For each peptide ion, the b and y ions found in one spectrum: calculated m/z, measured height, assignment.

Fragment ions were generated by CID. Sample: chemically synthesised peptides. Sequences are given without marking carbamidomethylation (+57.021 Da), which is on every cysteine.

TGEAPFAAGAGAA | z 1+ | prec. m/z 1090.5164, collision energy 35
m/z 359.156 (I=1.0) [b4] / m/z 456.209 (I=2.0) [b5] / m/z 488.246 (I=3.0) [y7] /
m/z 603.277 (I=4.0) [b6] / m/z 674.314 (I=14.0) [b7] / m/z 732.367 (I=43.0) [y9] /
m/z 745.352 (I=27.0) [b8] / m/z 802.373 (I=7.0) [b9] / m/z 803.405 (I=13.0) [y10] /
m/z 873.410 (I=41.0) [b10] / m/z 930.432 (I=21.0) [b11] / m/z 932.447 (I=3.0) [y11] /
m/z 1001.469 (I=100.0) [b12]

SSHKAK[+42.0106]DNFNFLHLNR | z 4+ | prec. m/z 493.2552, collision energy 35
m/z 147.413 (I=2.0) [b4³⁺] / m/z 175.119 (I=6.0) [y1] / m/z 218.134 (I=1.0) [y5³⁺] /
m/z 266.136 (I=1.0) [b7³⁺] / m/z 270.156 (I=19.0) [y4²⁺] / m/z 289.162 (I=5.0) [y2] /
m/z 312.130 (I=6.0) [b3] / m/z 326.698 (I=4.0) [y5²⁺] / m/z 341.188 (I=6.0) [b6²⁺] /
m/z 354.194 (I=1.0) [y8³⁺] / m/z 391.188 (I=2.0) [b10³⁺] / m/z 392.209 (I=1.0) [y9³⁺] /
m/z 398.701 (I=9.0) [b7²⁺] / m/z 400.232 (I=6.0) [y6²⁺] / m/z 402.246 (I=25.0) [y3] /
m/z 430.551 (I=1.0) [y10³⁺] / m/z 440.225 (I=6.0) [b4] / m/z 455.723 (I=5.0) [b8²⁺] /
m/z 457.254 (I=12.0) [y7²⁺] / m/z 477.905 (I=3.0) [b12³⁺] / m/z 487.253 (I=5.0) [y11³⁺] /
m/z 511.262 (I=5.0) [b5] / m/z 523.592 (I=13.0) [b13³⁺] / m/z 529.257 (I=6.0) [b9²⁺] /
m/z 530.788 (I=13.0) [y8²⁺] / m/z 539.305 (I=47.0) [y4] / m/z 553.630 (I=30.0) [y13³⁺] /
m/z 561.286 (I=3.0) [b14³⁺] / m/z 586.278 (I=21.0) [b10²⁺] / m/z 587.809 (I=15.0) [y9²⁺] /
m/z 599.317 (I=100.0) [y14³⁺] / m/z 628.327 (I=9.0) [y15³⁺] / m/z 645.323 (I=15.0) [y10²⁺] /
m/z 652.389 (I=11.0) [y5] / m/z 659.812 (I=37.0) [b11²⁺] / m/z 681.368 (I=3.0) [b6] /
m/z 716.354 (I=12.0) [b12²⁺] / m/z 730.376 (I=4.0) [y11²⁺] / m/z 765.894 (I=5.0) [y12²⁺] /
m/z 784.884 (I=2.0) [b13²⁺] / m/z 796.395 (I=2.0) [b7] / m/z 799.457 (I=2.0) [y6] /
m/z 829.942 (I=2.0) [y13²⁺] / m/z 913.500 (I=1.0) [y7]

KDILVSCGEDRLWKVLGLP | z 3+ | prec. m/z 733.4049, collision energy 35
m/z 229.155 (I=1.3) [y2] / m/z 244.129 (I=3.8) [b2] / m/z 357.213 (I=5.1) [b3] /
m/z 399.260 (I=2.5) [y4] / m/z 406.755 (I=2.5) [y7²⁺] / m/z 470.297 (I=7.6) [b4] /
m/z 498.329 (I=1.3) [y5] / m/z 541.348 (I=7.6) [y9²⁺] / m/z 569.366 (I=13.9) [b5] /
m/z 598.861 (I=8.9) [y10²⁺] / m/z 626.424 (I=3.8) [y6] / m/z 637.314 (I=11.4) [b11²⁺] /
m/z 656.398 (I=7.6) [b6] / m/z 663.382 (I=5.1) [y11²⁺] / m/z 691.893 (I=1.3) [y12²⁺] /
m/z 693.856 (I=12.7) [b12²⁺] / m/z 771.909 (I=2.5) [y13²⁺] / m/z 786.896 (I=94.9) [b13²⁺] /
m/z 812.503 (I=3.8) [y7] / m/z 815.424 (I=20.3) [y14²⁺] / m/z 816.428 (I=6.3) [b7] /
m/z 850.943 (I=26.6) [b14²⁺] / m/z 864.959 (I=20.3) [y15²⁺] / m/z 873.450 (I=2.5) [b8] /
m/z 900.477 (I=16.5) [b15²⁺] / m/z 921.501 (I=22.8) [y16²⁺] / m/z 925.587 (I=2.5) [y8] /
m/z 957.019 (I=21.5) [b16²⁺] / m/z 978.043 (I=16.5) [y17²⁺] / m/z 985.530 (I=24.0) [b17²⁺] /
m/z 1002.492 (I=10.1) [b9] / m/z 1035.556 (I=45.6) [y18²⁺] / m/z 1042.072 (I=100.0) [b18²⁺] /
m/z 1081.688 (I=3.8) [y9] / m/z 1117.519 (I=3.8) [b10] / m/z 1572.784 (I=1.3) [b13]

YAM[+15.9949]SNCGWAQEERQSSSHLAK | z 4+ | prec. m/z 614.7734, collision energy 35
m/z 235.108 (I=5.0) [b2] / m/z 243.801 (I=3.0) [y7³⁺] / m/z 331.234 (I=1.0) [y3] /
m/z 365.198 (I=1.0) [y7²⁺] / m/z 381.535 (I=3.0) [y10³⁺] / m/z 382.143 (I=6.0) [b3] /
m/z 424.549 (I=2.0) [y11³⁺] / m/z 429.227 (I=2.0) [y8²⁺] / m/z 467.236 (I=5.0) [y12³⁺] /
m/z 468.293 (I=4.0) [y4] / m/z 469.175 (I=4.0) [b4] / m/z 490.915 (I=12.0) [y13³⁺] /
m/z 507.278 (I=3.0) [y9²⁺] / m/z 552.941 (I=10.0) [y14³⁺] / m/z 555.325 (I=4.0) [y5] /
m/z 571.799 (I=20.0) [y10²⁺] / m/z 583.218 (I=10.0) [b5] / m/z 625.292 (I=3.0) [y16³⁺] /
m/z 636.321 (I=17.0) [y11²⁺] / m/z 642.357 (I=6.0) [y6] / m/z 663.306 (I=6.0) [y17³⁺] /
m/z 692.317 (I=32.0) [y18³⁺] / m/z 700.350 (I=53.0) [y12²⁺] / m/z 709.287 (I=3.0) [b18³⁺] /
m/z 729.389 (I=5.0) [y7] / m/z 735.868 (I=100.0) [y13²⁺] / m/z 741.329 (I=58.0) [y19³⁺] /
m/z 743.249 (I=5.0) [b6] / m/z 746.981 (I=3.0) [b19³⁺] / m/z 765.008 (I=15.0) [y20³⁺] /
m/z 770.660 (I=7.0) [b20³⁺] / m/z 800.270 (I=14.0) [b7] / m/z 828.908 (I=29.0) [y14²⁺] /
m/z 857.448 (I=19.0) [y8] / m/z 864.349 (I=2.0) [b14²⁺] / m/z 937.434 (I=3.0) [y16²⁺] /
m/z 986.349 (I=5.0) [b8]

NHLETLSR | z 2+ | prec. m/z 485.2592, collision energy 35
m/z 252.109 (I=28.0) [b2] / m/z 262.151 (I=2.0) [y2] / m/z 365.193 (I=14.0) [b3] /
m/z 375.235 (I=2.0) [y3] / m/z 428.238 (I=23.0) [y7²⁺] / m/z 476.283 (I=100.0) [y4] /
m/z 494.236 (I=2.0) [b4] / m/z 605.325 (I=36.0) [y5] / m/z 718.409 (I=59.0) [y6]

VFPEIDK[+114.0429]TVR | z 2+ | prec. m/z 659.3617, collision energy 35
m/z 247.144 (I=1.0) [b2] / m/z 536.293 (I=100.0) [y8²⁺] / m/z 609.828 (I=1.0) [y9²⁺] /
m/z 617.373 (I=2.0) [y4] / m/z 732.400 (I=2.0) [y5] / m/z 845.484 (I=1.0) [y6] /
m/z 1071.579 (I=5.0) [y8]

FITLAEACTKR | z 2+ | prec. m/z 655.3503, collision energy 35
m/z 261.160 (I=11.0) [b2] / m/z 303.214 (I=2.0) [y2] / m/z 318.168 (I=3.0) [y5²⁺] /
m/z 362.207 (I=17.0) [b3] / m/z 382.690 (I=1.0) [y6²⁺] / m/z 404.262 (I=5.0) [y3] /
m/z 418.208 (I=8.0) [y7²⁺] / m/z 475.292 (I=17.0) [b4] / m/z 525.274 (I=100.0) [y9²⁺] /
m/z 546.329 (I=5.0) [b5] / m/z 564.292 (I=14.0) [y4] / m/z 581.816 (I=9.0) [y10²⁺] /
m/z 635.329 (I=37.0) [y5] / m/z 675.371 (I=2.0) [b6] / m/z 746.408 (I=4.0) [b7] /
m/z 764.372 (I=53.0) [y6] / m/z 835.409 (I=75.0) [y7] / m/z 948.493 (I=23.0) [y8] /
m/z 1007.487 (I=1.0) [b9] / m/z 1049.541 (I=49.0) [y9] / m/z 1135.582 (I=1.0) [b10]

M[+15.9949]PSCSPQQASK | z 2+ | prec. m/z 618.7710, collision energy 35
m/z 234.145 (I=16.7) [y2] / m/z 245.095 (I=41.7) [b2] / m/z 305.182 (I=20.8) [y3] /
m/z 329.680 (I=4.2) [y6²⁺] / m/z 332.127 (I=8.3) [b3] / m/z 433.241 (I=12.5) [y4] /
m/z 492.158 (I=12.5) [b4] / m/z 496.727 (I=20.8) [y9²⁺] / m/z 561.299 (I=8.3) [y5] /
m/z 579.190 (I=25.0) [b5] / m/z 658.352 (I=100.0) [y6] / m/z 745.384 (I=62.5) [y7] /
m/z 804.302 (I=4.2) [b7] / m/z 905.415 (I=62.5) [y8] / m/z 932.360 (I=8.3) [b8] /
m/z 992.447 (I=70.8) [y9] / m/z 1003.397 (I=12.5) [b9] / m/z 1089.499 (I=8.3) [y10] /
m/z 1090.429 (I=12.5) [b10]

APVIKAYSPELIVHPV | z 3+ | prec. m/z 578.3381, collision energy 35
m/z 169.097 (I=2.0) [b2] / m/z 215.139 (I=12.0) [y2] / m/z 268.166 (I=4.0) [b3] /
m/z 282.679 (I=1.0) [y5²⁺] / m/z 339.221 (I=7.0) [y6²⁺] / m/z 352.198 (I=7.0) [y3] /
m/z 381.250 (I=5.0) [b4] / m/z 403.742 (I=2.0) [y7²⁺] / m/z 415.742 (I=2.0) [b8²⁺] /
m/z 451.266 (I=32.0) [y4] / m/z 452.269 (I=100.0) [y8²⁺] / m/z 464.269 (I=5.0) [b9²⁺] /
m/z 495.785 (I=10.0) [y9²⁺] / m/z 509.345 (I=3.0) [b5] / m/z 528.790 (I=21.0) [b10²⁺] /
m/z 564.350 (I=43.0) [y5] / m/z 585.332 (I=9.0) [b11²⁺] / m/z 641.874 (I=20.0) [b12²⁺] /
m/z 676.882 (I=11.0) [y12²⁺] / m/z 677.434 (I=42.0) [y6] / m/z 691.408 (I=6.0) [b13²⁺] /
m/z 733.424 (I=34.0) [y13²⁺] / m/z 743.445 (I=10.0) [b7] / m/z 759.938 (I=34.0) [b14²⁺] /
m/z 782.958 (I=58.0) [y14²⁺] / m/z 806.477 (I=7.0) [y7] / m/z 808.464 (I=25.0) [b15²⁺] /
m/z 830.477 (I=35.0) [b8] / m/z 831.485 (I=25.0) [y15²⁺] / m/z 903.530 (I=9.0) [y8] /
m/z 990.562 (I=1.0) [y9] / m/z 1056.572 (I=8.0) [b10] / m/z 1169.656 (I=4.0) [b11]

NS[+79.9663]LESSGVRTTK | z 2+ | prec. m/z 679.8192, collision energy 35
m/z 349.208 (I=2.0) [y3] / m/z 482.757 (I=1.0) [y9²⁺] / m/z 505.309 (I=4.0) [y4] /
m/z 524.175 (I=2.0) [b4] / m/z 539.299 (I=13.0) [y10²⁺] / m/z 604.378 (I=3.0) [y5] /
m/z 622.798 (I=100.0) [y11²⁺] / m/z 661.399 (I=6.0) [y6] / m/z 748.431 (I=3.0) [y7] /
m/z 835.463 (I=10.0) [y8] / m/z 964.506 (I=5.0) [y9]

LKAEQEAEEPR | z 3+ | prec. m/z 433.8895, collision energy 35
m/z 175.119 (I=3.0) [y1] / m/z 201.111 (I=10.0) [y3²⁺] / m/z 242.186 (I=13.0) [b2] /
m/z 265.632 (I=4.0) [y4²⁺] / m/z 272.172 (I=41.0) [y2] / m/z 285.666 (I=5.0) [b5²⁺] /
m/z 301.151 (I=13.0) [y5²⁺] / m/z 313.223 (I=4.0) [b3] / m/z 350.187 (I=17.0) [b6²⁺] /
m/z 365.672 (I=2.0) [y6²⁺] / m/z 385.706 (I=46.0) [b7²⁺] / m/z 401.214 (I=39.0) [y3] /
m/z 442.266 (I=8.0) [b4] / m/z 450.227 (I=17.0) [b8²⁺] / m/z 514.748 (I=12.0) [b9²⁺] /
m/z 529.741 (I=16.0) [y9²⁺] / m/z 530.257 (I=100.0) [y4] / m/z 563.275 (I=2.0) [b10²⁺] /
m/z 570.325 (I=9.0) [b5] / m/z 593.789 (I=9.0) [y10²⁺] / m/z 601.294 (I=26.0) [y5] /
m/z 699.367 (I=14.0) [b6] / m/z 730.337 (I=5.0) [y6] / m/z 770.404 (I=7.0) [b7] /
m/z 899.447 (I=2.0) [b8]

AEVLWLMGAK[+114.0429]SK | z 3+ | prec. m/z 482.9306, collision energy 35
m/z 147.113 (I=1.0) [y1] / m/z 201.087 (I=30.0) [b2] / m/z 234.145 (I=9.0) [y2] /
m/z 238.645 (I=2.0) [y3²⁺] / m/z 274.164 (I=3.0) [y4²⁺] / m/z 300.155 (I=21.0) [b3] /
m/z 302.674 (I=9.0) [y5²⁺] / m/z 368.195 (I=21.0) [y6²⁺] / m/z 413.239 (I=15.0) [b4] /
m/z 424.737 (I=12.0) [y7²⁺] / m/z 476.283 (I=55.0) [y3] / m/z 517.776 (I=48.0) [y8²⁺] /
m/z 547.320 (I=7.0) [y4] / m/z 574.318 (I=68.0) [y9²⁺] / m/z 599.319 (I=9.0) [b5] /
m/z 604.341 (I=36.0) [y5] / m/z 607.324 (I=4.0) [b10²⁺] / m/z 623.852 (I=100.0) [y10²⁺] /
m/z 650.840 (I=2.0) [b11²⁺] / m/z 688.374 (I=6.0) [y11²⁺] / m/z 712.403 (I=22.0) [b6] /
m/z 735.382 (I=12.0) [y6] / m/z 843.443 (I=3.0) [b7] / m/z 848.466 (I=4.0) [y7] /
m/z 900.465 (I=1.0) [b8]

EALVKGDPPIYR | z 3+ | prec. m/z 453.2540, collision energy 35
m/z 175.119 (I=2.0) [y1] / m/z 274.663 (I=10.0) [y4²⁺] / m/z 323.190 (I=100.0) [y5²⁺] /
m/z 338.182 (I=5.0) [y2] / m/z 357.195 (I=2.0) [b7²⁺] / m/z 380.703 (I=1.0) [y6²⁺] /
m/z 409.214 (I=2.0) [y7²⁺] / m/z 451.266 (I=2.0) [y3] / m/z 473.261 (I=28.0) [y8²⁺] /
m/z 522.795 (I=10.0) [y9²⁺] / m/z 548.319 (I=31.0) [y4] / m/z 579.338 (I=5.0) [y10²⁺] /
m/z 645.372 (I=12.0) [y5]

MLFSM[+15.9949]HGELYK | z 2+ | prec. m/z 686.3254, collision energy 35
m/z 245.132 (I=10.2) [b2] / m/z 310.176 (I=12.2) [y2] / m/z 392.200 (I=10.2) [b3] /
m/z 423.260 (I=14.3) [y3] / m/z 447.213 (I=2.0) [y7²⁺] / m/z 479.232 (I=2.0) [b4] /
m/z 490.729 (I=12.2) [y8²⁺] / m/z 531.741 (I=2.0) [b9²⁺] / m/z 552.303 (I=6.1) [y4] /
m/z 564.263 (I=100.0) [y9²⁺] / m/z 609.324 (I=24.5) [y5] / m/z 613.273 (I=6.1) [b10²⁺] /
m/z 620.805 (I=20.4) [y10²⁺] / m/z 626.268 (I=4.1) [b5] / m/z 746.383 (I=28.6) [y6] /
m/z 763.327 (I=10.2) [b6] / m/z 820.348 (I=4.1) [b7] / m/z 893.419 (I=12.2) [y7] /
m/z 949.391 (I=16.3) [b8] / m/z 980.451 (I=30.6) [y8] / m/z 1062.475 (I=16.3) [b9] /
m/z 1127.519 (I=28.6) [y9] / m/z 1225.538 (I=16.3) [b10] / m/z 1240.603 (I=2.0) [y10]